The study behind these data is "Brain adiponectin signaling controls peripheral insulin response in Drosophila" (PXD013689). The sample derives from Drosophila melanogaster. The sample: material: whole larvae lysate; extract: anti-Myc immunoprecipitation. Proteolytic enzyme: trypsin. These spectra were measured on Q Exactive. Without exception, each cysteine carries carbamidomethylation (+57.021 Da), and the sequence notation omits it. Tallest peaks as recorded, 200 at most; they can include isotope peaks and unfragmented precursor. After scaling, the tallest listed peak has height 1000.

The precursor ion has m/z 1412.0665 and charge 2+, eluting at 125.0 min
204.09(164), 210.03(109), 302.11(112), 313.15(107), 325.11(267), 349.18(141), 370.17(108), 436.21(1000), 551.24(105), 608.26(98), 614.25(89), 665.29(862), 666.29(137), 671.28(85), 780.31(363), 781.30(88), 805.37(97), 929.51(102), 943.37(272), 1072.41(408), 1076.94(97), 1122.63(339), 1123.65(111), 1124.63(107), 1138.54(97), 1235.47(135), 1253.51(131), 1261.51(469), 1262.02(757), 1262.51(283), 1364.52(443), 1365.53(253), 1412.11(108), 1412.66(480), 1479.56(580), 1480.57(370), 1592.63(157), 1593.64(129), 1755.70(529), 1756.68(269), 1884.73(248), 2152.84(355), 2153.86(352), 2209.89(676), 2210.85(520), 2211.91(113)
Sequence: WDPSQGPGNEYIDEYEYDGGN(deam)SSSR - 0.99
Mods: deamidation on N21; Error: -1.1 ppm; Explained intensity: 74%; Source protein: Spectrin beta chain (beta-Spec, Q00963); Protein positions: 10-34; Organism: Drosophila melanogaster; Observed mass: 2822.118 Da; Order not shown by the fragments: W1-D2, P3-Q5, P7-N9, S23-R25
Peak labels: y4 = 436.21; y7 = 665.29; y23++ iso1 = 1262.02; y20 = 2209.89; y13 = 1479.56; y15 = 1755.70; y23++ = 1261.51; y12 = 1364.52; y10 = 1072.41; y13 iso1 = 1480.57; y8 = 780.31; y19 = 2152.84; y19 iso1 = 2153.86; y9 = 943.37; y12 iso1 = 1365.53; y16 = 1884.73; y14 = 1592.63; y3 = 349.18; y7 iso1 = 666.29; y11 = 1235.47; y14 iso1 = 1593.64; b2 = 302.11; internal PSQG = 370.17; internal PSQ = 313.15; y5 = 551.24; y6 = 608.26; y19++ = 1076.94; b5 = 614.25; b6 = 671.28